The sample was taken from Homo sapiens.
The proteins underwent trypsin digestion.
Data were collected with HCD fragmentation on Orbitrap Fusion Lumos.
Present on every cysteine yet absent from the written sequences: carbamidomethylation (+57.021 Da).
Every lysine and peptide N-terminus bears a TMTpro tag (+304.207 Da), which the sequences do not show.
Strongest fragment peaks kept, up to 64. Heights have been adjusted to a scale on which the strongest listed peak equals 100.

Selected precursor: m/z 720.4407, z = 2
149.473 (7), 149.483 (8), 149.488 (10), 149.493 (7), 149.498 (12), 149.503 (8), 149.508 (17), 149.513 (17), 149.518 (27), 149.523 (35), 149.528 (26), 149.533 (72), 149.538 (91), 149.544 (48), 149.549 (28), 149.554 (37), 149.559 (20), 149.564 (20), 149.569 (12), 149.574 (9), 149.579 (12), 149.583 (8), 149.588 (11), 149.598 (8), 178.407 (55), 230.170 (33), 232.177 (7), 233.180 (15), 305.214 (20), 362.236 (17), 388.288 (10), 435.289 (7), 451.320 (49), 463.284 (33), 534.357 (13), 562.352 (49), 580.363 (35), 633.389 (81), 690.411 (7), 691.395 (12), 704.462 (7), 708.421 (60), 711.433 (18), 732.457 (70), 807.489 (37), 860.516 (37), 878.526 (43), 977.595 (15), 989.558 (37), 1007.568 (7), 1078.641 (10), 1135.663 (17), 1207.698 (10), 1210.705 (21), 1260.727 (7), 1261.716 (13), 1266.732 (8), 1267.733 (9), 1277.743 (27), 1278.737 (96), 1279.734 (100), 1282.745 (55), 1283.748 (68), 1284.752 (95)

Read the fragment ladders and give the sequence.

The 2+ precursor at m/z 720.4407 corresponds to a neutral mass of 1438.867 Da.

Start at 19.018 (water plus a proton) and follow the y series from the C-terminus:
y1 451.320: +432.302 = K(+304.21)
y2 580.363: +129.043 = E
y3 708.421: +128.058 = Q
y4 807.489: +99.068 = V
y5 878.526: +71.037 = A
y6 977.595: +99.069 = V
y7 1078.641: +101.046 = T
Gap from the last y ion to MH+: 361.23 = G with the terminal +304.21

b ions in order from the N-terminus, measured from a proton (1.007):
b1 362.236: +361.229 = G with the terminal +304.21
b2 463.284: +101.048 = T
b3 562.352: +99.068 = V
b4 633.389: +71.037 = A
b5 732.457: +99.068 = V
b6 860.516: +128.059 = Q
b7 989.558: +129.042 = E
The whole peptide (MH+ - H2O) lies 432.31 above the last b ion, matching K(+304.21)

We match the spectrum to GTVAVQEK, calculated mass 1438.864 Da.

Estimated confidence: very strong
Fragment matches: {"305.214": "intact tag", "362.236": "b1", "435.289": "a2", "451.320": "y1", "463.284": "b2", "534.357": "a3", "562.352": "b3", "580.363": "y2", "633.389": "b4", "690.411": "y3-H2O", "691.395": "y3-NH3", "704.462": "a5", "708.421": "y3", "711.433": "prec-H2O 2+", "732.457": "b5", "807.489": "y4", "860.516": "b6", "878.526": "y5", "977.595": "y6", "989.558": "b7", "1078.641": "y7"}